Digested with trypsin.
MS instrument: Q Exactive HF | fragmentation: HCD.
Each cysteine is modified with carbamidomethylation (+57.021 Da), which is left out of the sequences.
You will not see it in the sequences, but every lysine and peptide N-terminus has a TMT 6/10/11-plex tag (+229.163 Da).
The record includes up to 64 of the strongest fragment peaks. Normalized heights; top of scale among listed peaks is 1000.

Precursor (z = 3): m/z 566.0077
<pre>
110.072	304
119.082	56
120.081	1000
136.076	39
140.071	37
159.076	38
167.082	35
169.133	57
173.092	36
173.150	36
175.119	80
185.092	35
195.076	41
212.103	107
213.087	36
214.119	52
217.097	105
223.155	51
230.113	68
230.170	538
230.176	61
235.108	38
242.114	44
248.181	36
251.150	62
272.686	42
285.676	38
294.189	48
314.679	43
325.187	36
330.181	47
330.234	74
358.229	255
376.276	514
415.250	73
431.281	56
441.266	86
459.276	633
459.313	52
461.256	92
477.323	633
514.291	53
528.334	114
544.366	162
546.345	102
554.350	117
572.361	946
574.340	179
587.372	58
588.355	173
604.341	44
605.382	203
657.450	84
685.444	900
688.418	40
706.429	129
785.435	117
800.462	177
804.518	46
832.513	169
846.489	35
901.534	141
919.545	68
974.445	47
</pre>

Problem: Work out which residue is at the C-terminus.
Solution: K, that is, lysine.

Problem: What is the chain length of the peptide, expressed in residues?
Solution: A total of 11 residues.

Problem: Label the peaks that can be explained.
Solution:
m/z 120.08: immonium F
m/z 572.36: b3
m/z 685.44: b4
m/z 477.32: y2
m/z 459.28: b2
m/z 230.17: cleaved tag
m/z 376.28: y1
m/z 358.23: b1
m/z 605.38: y3
m/z 588.36: y3-NH3
m/z 832.51: b5
m/z 544.37: a3
m/z 901.53: b6-H2O
m/z 706.43: y4
m/z 554.35: b3-H2O
m/z 212.10: internal TQ-H2O
m/z 217.10: internal FS-H2O
m/z 441.27: b2-H2O
m/z 657.45: a4
m/z 330.23: a1
m/z 230.11: internal TQ
m/z 919.55: b6
m/z 587.37: y3-H2O
m/z 431.28: a2
m/z 459.31: y2-H2O
m/z 294.19: y3-H2O++
m/z 804.52: a5
m/z 688.42: y4-H2O
m/z 235.11: internal FS
m/z 159.08: internal SA
m/z 173.09: internal AT
m/z 846.49: y6-H2O

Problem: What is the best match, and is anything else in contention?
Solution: QTLLFSATQTK, probability 99%

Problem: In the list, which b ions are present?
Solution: b1, b2, b3, b4, b5 and b6.

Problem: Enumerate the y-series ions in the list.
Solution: y1, y2, y3 and y4.

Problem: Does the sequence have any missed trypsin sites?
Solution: None were missed.

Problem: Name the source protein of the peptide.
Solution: Probable ATP-dependent RNA helicase DDX10 (DDX10, Q13206), residues 248 to 258.